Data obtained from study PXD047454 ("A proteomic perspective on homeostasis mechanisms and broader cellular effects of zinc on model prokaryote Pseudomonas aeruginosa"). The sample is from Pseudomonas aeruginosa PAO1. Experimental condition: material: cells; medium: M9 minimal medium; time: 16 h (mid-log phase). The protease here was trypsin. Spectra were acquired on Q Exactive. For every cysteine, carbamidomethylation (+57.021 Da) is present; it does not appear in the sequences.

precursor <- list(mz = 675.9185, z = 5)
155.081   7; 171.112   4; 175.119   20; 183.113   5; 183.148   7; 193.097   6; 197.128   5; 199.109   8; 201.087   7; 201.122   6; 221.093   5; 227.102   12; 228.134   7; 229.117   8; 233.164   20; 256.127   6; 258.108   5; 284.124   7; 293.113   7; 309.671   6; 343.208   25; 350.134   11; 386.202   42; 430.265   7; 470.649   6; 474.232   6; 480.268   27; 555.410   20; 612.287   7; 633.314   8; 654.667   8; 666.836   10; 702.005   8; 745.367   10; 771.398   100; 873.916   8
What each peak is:
  771.40 y7+
  386.20 y7++
  480.27 y4+
  343.21 y3+
  175.12 y1+
  227.10 internal PE
  350.13 internal GYE
  229.12 internal EV
  633.31 b6+
  199.11 internal PE-CO
  284.12 internal EGP
  155.08 internal GP
  228.13 internal LN
  293.11 internal YE
  201.09 internal AE
  201.12 internal EV-CO
  193.10 internal GY-CO
  258.11 internal AEG
  221.09 internal GY
  171.11 b2+
Interpretation: IGYEVAEGPEVEDDYHNFEALNIPGHHPAR
Estimated confidence: low, 60%
Neutral mass: 3374.556 Da